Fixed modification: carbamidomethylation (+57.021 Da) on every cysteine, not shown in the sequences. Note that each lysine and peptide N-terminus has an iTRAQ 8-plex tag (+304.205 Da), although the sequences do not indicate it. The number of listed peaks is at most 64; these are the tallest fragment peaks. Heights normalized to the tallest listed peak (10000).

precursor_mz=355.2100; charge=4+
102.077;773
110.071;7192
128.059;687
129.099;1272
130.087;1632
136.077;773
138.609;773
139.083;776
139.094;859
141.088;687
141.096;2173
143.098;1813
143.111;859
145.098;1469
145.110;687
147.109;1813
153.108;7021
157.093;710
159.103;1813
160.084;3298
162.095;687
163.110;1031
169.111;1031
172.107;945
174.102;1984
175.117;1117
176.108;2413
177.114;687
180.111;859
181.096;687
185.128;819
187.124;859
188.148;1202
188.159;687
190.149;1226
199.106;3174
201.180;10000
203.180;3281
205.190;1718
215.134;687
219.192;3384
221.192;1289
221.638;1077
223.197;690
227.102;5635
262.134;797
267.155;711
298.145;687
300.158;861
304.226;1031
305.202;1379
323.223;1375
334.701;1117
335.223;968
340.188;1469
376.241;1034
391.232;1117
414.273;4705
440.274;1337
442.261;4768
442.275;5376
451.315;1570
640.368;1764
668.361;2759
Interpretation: HPELADK
Estimated probability: 95%
Mods: only the fixed ones | Share of listed intensity explained: 16% | Bond coverage: 3 of 6 | Neutral mass: 1416.811 Da | Order not shown by the fragments: P2-E3, L4-D6
Interpreted peaks: 110.071 = imm H, 221.638 = b1²⁺, 414.273 = a1, 451.315 = y1, 640.368 = a3, 668.361 = b3

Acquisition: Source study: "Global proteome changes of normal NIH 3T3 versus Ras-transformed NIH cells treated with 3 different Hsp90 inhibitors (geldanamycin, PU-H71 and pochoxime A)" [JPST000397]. This one is from Mus musculus. Enzyme: trypsin. Tandem mass spectra were obtained on TripleTOF 5600.